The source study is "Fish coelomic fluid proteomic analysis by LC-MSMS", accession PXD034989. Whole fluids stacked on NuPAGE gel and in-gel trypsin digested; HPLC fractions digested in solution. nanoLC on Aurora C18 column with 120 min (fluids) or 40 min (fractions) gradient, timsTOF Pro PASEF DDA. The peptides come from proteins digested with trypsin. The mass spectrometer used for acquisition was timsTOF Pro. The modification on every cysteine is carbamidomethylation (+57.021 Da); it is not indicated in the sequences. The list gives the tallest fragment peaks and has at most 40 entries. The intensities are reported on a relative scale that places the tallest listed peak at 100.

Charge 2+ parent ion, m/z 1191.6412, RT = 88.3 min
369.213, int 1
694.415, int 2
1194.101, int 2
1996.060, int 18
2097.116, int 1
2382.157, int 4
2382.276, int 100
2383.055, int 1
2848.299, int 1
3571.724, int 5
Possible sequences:
  ATITPPLPEEIETMTLEQLKK: 60%
Measured neutral mass: 2381.268 Da
Peaks accounted for: b_4-H2O = 369.213, b_7 = 694.415, y_17 = 1996.060, y_18 = 2097.116, prec = 2382.276